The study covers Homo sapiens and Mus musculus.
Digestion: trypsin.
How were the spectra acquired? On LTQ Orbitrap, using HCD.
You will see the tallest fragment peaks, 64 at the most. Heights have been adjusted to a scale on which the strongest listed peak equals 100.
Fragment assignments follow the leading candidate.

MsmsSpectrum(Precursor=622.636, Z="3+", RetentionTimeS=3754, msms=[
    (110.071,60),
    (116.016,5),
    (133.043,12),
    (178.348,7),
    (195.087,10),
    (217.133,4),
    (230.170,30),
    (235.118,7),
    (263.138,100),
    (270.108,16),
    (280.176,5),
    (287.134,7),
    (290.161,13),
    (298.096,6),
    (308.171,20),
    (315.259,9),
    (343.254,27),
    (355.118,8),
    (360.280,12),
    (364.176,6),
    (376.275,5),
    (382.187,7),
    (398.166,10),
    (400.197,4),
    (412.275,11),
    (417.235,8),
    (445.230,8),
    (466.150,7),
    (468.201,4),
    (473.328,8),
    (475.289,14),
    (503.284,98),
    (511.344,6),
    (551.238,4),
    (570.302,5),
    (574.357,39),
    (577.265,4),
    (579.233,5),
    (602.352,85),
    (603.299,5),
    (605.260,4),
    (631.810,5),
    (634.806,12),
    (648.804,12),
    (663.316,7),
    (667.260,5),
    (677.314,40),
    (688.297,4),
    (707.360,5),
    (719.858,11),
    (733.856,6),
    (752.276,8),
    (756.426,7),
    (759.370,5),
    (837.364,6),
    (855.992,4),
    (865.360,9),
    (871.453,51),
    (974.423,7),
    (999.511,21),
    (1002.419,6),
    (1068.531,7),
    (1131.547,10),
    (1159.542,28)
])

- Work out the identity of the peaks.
  263.138 -> y2; 503.284 -> b2; 602.352 -> b3; 110.071 -> imm. H; 871.453 -> b6; 677.314 -> b10++; 574.357 -> a3; 230.170 -> cleaved tag; 1159.542 -> b8; 343.254 -> b1; 999.511 -> b7; 308.171 -> HGL internal; 270.108 -> PGD internal; 475.289 -> a2; 648.804 -> b9++; 133.043 -> imm. C(cam); 1131.547 -> a8; 398.166 -> PGDQ internal; 195.087 -> HG internal; 315.259 -> a1; 445.230 -> HGLH internal; 355.118 -> C[+57.0215]HG internal; 756.426 -> b5; 235.118 -> HP internal; 382.187 -> y3-H2O; 298.096 -> C[+57.0215]H internal; 733.856 -> b11++; 707.360 -> y6; 570.302 -> y5; 400.197 -> y3; 468.201 -> C[+57.0215]HGL internal

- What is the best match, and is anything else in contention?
  - [+229.1629]-LC[+57.0215]VPGDQC[+57.0215]HGLHPF (99%)

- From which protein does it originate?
  Peroxisomal acyl-coenzyme A oxidase 3 (ACOX3, O15254, Homo sapiens), residues 213 to 226.

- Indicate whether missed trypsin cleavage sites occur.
  There are none.

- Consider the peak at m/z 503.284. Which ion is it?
  m/z 503.284 is identified as b2, representing the first 2 residues (LC), charge 1+.